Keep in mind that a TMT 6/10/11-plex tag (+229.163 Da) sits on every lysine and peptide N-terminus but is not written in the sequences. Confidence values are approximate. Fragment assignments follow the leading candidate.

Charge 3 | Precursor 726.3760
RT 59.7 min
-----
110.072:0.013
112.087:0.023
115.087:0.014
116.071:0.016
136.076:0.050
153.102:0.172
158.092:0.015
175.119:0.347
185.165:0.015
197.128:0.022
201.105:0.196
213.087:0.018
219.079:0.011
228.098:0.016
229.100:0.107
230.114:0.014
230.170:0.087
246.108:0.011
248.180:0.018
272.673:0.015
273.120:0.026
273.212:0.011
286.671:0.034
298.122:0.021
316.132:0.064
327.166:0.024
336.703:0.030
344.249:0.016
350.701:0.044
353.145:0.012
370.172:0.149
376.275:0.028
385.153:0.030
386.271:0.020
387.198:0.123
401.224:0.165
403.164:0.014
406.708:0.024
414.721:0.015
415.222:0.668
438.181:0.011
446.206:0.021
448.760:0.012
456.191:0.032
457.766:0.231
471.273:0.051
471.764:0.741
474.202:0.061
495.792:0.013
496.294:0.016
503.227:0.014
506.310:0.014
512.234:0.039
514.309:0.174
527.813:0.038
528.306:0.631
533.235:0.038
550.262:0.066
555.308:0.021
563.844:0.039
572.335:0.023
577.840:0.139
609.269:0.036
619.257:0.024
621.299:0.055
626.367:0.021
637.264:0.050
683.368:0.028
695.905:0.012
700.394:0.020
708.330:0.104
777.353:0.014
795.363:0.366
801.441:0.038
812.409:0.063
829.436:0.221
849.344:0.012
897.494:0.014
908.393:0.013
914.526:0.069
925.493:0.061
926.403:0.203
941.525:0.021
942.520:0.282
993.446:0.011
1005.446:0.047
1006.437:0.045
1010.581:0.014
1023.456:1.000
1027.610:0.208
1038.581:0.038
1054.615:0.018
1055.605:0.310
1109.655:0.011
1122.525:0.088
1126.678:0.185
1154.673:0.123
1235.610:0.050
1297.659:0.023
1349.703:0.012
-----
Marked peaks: imm(R-NH3) at 112.087; imm(Y) at 136.076; y1-NH3 at 158.092; y1 at 175.119; internal VP at 197.128; internal PM-CO at 201.105; internal PD at 213.087; internal MS at 219.079; internal SSA-H2O at 228.098; internal PM at 229.100; tag ion at 230.170; internal SSA at 246.108; y2-NH3 at 273.120; b3²⁺ at 286.671; internal PMS-H2O at 298.122; internal PMS at 316.132; b4²⁺ at 350.701; y3-NH3 at 370.172; b1 at 386.271; y3 at 387.198; internal PMSS at 403.164; b5-NH3²⁺ at 406.708; b5²⁺ at 415.222; b6²⁺ at 471.764; internal PMSSA at 474.202; y9-H2O²⁺ at 503.227; y9²⁺ at 512.234; b7²⁺ at 528.306; y4-NH3 at 533.235; y4 at 550.262; b3-NH3 at 555.308; b3 at 572.335; b8²⁺ at 577.840; y5 at 621.299; b9²⁺ at 626.367; internal PMSSAY at 637.264; b4-NH3 at 683.368; b4 at 700.394; y6 at 708.330; y7-H2O at 777.353; y7 at 795.363; a5 at 801.441; b5-NH3 at 812.409; b5 at 829.436; y8-H2O at 908.393; a6 at 914.526; b6-NH3 at 925.493; y8 at 926.403; b6 at 942.520; y9-H2O at 1005.446; y9-NH3 at 1006.437; y9 at 1023.456; a7 at 1027.610; b7-NH3 at 1038.581; b7 at 1055.605; y10 at 1122.525; a8 at 1126.678; b8 at 1154.673; y11 at 1235.610
Candidates:
* RGEQELLVPMSSAYPDR (high, 99%)
Chemical formula: C91[13C]4H154N25[15N]O30S
Theoretical neutral mass: 2176.1149 Da
Error: -4.0 ppm
Share of listed intensity explained: 84%
Cleavages seen: 14 of 16
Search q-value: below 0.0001
Source protein: Alpha-1-B glycoprotein (A1BG, F6VJR6)
Location: 248-264
Taxon: Equus caballus
Neutral mass: 2176.106 Da
Residues the ladder does not order: G2-E3, P15-D16

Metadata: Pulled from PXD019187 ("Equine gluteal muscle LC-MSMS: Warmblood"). This one is from Equus caballus. Digestion was done with trypsin. MS used: Q Exactive HF.